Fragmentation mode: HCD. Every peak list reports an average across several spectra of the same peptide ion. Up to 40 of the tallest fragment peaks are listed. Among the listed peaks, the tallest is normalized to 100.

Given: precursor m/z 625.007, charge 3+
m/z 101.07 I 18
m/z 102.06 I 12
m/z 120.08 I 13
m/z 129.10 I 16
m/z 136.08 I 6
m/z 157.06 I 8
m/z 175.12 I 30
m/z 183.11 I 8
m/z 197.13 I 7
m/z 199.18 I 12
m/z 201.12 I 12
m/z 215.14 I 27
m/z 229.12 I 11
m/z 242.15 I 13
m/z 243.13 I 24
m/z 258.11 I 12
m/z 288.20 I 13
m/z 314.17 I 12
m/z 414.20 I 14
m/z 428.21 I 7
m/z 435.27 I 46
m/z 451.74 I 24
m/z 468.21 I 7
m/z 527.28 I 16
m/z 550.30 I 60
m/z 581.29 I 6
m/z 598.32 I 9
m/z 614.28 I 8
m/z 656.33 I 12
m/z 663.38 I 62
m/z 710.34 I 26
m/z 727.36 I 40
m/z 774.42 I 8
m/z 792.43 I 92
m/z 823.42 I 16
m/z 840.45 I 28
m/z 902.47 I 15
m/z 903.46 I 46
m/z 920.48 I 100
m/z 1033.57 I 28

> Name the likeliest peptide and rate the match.
LEANVEALIQEIDFLR
Certainty: 99%

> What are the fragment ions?
175.12 = y1 +R, 288.20 = y2 +L, 435.27 = y3 +F, 550.30 = y4 +D, 663.38 = y5 +I, 792.43 = y6 +E, 920.48 = y7 +Q, 1033.57 = y8 +I, 243.13 = b2 +LE, 314.17 = b3 +A, 428.21 = b4 +N, 527.28 = b5 +V, 656.33 = b6 +E, 727.36 = b7 +A, 840.45 = b8 +L, 774.42 = y6-H2O, 902.47 = y7-H2O, 903.46 = y7-NH3, 451.74 = y7-H2O²⁺, 710.34 = b7-NH3, 823.42 = b8-NH3, 215.14 = a2, 201.12 = VE-CO internal, 229.12 = VE internal, 242.15 = IQ internal, 258.11 = QE internal, 414.20 = EANV internal, 101.07 = Imm-Q, 102.06 = Imm-E, 120.08 = Imm-F